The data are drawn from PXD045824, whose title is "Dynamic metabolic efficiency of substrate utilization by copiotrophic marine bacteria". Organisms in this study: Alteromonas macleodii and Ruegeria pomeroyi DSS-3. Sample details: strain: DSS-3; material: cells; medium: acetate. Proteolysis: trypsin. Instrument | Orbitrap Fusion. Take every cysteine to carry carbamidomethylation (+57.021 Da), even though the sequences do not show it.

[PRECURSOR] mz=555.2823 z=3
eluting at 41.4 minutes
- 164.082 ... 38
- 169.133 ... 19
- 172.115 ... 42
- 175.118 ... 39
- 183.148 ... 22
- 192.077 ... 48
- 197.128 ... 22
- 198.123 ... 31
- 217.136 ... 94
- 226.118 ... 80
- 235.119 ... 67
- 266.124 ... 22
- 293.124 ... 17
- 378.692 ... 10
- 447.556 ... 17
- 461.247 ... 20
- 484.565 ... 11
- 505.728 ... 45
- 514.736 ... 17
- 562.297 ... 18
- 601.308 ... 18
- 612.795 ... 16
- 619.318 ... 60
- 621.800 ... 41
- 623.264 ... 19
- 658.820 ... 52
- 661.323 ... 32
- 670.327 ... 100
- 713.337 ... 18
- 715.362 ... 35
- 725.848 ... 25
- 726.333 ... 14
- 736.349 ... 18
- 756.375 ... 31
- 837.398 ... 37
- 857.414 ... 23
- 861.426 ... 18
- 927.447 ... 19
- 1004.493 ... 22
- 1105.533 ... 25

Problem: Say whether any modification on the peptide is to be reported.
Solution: No reportable modification.

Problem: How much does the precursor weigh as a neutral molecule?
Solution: Subtract 1.00728 from the m/z and multiply the result by 3: 1662.825 Da.

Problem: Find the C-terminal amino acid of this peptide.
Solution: Residue: arginine (R).

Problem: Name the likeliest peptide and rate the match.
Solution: VPQPHTFTHGTSAQR
Match probability: 99%
Other contenders: -

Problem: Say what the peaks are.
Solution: 169.133 = a2; 175.118 = y1; 197.128 = b2; 198.123 = internal PQ-CO; 226.118 = internal PQ; 235.119 = internal PH; 378.692 = y7++; 461.247 = y4; 562.297 = y5; 601.308 = y6-H2O; 612.795 = y11-H2O++; 619.318 = y6; 621.800 = y11++; 661.323 = y12-H2O++; 670.327 = y12++; 725.848 = y13-NH3++; 736.349 = b14-H2O++; 756.375 = y7; 857.414 = y8; 1004.493 = y9; 1105.533 = y10

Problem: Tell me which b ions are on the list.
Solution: b2.

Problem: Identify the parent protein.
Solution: Zinc metallopeptidase, putative (SPO3546, Q5LML7, Ruegeria pomeroyi), residues 245 to 259.

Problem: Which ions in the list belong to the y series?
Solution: y1, y4, y5, y6, y7, y8, y9, y10, y11 and y12.